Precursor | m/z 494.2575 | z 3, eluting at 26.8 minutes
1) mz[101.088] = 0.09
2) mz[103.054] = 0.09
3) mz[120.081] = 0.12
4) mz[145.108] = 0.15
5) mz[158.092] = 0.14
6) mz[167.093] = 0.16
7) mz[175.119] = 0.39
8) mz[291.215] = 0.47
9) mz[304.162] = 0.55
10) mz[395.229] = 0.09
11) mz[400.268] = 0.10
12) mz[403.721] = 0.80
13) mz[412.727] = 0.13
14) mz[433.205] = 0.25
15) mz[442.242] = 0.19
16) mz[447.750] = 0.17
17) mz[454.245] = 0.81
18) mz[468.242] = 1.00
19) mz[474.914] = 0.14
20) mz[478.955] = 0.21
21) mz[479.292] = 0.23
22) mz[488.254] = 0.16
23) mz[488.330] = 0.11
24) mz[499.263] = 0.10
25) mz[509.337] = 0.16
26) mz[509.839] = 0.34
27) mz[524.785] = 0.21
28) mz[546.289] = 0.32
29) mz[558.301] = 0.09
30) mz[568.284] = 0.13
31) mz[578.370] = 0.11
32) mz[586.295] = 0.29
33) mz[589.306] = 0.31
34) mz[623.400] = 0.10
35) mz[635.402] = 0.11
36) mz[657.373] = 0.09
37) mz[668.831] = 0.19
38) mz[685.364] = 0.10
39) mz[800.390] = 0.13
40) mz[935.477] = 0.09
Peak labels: 158.092 -> y1-NH3, 175.119 -> y1, 304.162 -> y2, 403.721 -> b4^2+, 433.205 -> y3, 468.242 -> b5^2+, 488.254 -> precursor-H2O^3+, 524.785 -> b6^2+, 546.289 -> y4, 589.306 -> b7^2+, 935.477 -> b5
Match: [iTRAQ4plex]-K[iTRAQ4plex]YD[Dehydrated]EELEER
Conf.: unlikely, 35%
Runners-up: [iTRAQ4plex]-K[iTRAQ4plex]YDE[Dehydrated]ELEER (unlikely, 25%); [iTRAQ4plex]-K[iTRAQ4plex]YDEE[Dehydrated]LEER (unlikely, 25%)
Positional isomers that this scan does not fully resolve.
Protein: Transgelin (TAGLN, Q01995)
Position in protein: 21-29
Measured neutral mass: 1479.751 Da

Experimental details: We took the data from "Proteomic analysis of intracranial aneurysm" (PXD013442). Sample origin: Homo sapiens. The study examines the proteomic basis of intracranial aneurysm formation, rupture and subsequent cerebral vasospasm. Pooled brain vessel tissue and serum from three patient subgroups with intracranial aneurysm and a control group without cerebrovascular disorder were compared by iTRAQ labelling, with each run holding all four groups. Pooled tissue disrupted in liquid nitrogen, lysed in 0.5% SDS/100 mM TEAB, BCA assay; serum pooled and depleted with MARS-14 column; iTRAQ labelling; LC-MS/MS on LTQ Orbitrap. Sample details: material: brain vessel tissue; groups in itraq mix: control and three intracranial aneurysm subgroups (pooled). The digest was prepared with trypsin. Precursors were fragmented using HCD; instrument: LTQ Orbitrap.